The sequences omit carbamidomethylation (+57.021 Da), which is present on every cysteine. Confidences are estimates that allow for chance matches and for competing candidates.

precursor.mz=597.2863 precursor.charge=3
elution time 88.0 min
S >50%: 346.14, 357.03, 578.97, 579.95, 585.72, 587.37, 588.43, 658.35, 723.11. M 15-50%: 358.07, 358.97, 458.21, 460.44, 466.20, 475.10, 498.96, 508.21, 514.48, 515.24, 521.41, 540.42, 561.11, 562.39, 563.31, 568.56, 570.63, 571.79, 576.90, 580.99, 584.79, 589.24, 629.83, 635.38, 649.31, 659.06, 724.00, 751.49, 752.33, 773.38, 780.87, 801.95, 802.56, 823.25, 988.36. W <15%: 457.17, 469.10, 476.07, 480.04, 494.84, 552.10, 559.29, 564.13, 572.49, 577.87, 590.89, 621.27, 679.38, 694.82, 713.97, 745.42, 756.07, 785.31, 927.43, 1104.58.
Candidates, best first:
1) EDSTVDDLIDVIEGNR [99%]
Calculated mass: 1788.8378 Da
Precursor mass error: -0.4 ppm
Explained intensity: 38%
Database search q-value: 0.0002
Neutral mass: 1788.837 Da
Residues the ladder does not order: E1-D2, S3-T4, N15-R16
What each peak is:
y3 346.14
y4-H2O 457.17
y8++ or y4-NH3 458.21
y4 475.10
y4 M+1 476.07
b9++ 494.84
y9++ 514.48
b10++ 552.10
y10++ 572.49
y5 588.43
y5 M+1 589.24
y11++ 629.83
b12++ 658.35
y12++ 679.38
b13-H2O++ 713.97
b13++ 723.11
b14++ 751.49
y14++ 773.38
y7-NH3 785.31
b9 988.36

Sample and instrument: Proteins were subjected to digestion with trypsin. Fragmentation mode: CID. Fragment tolerance: 0.5 m/z.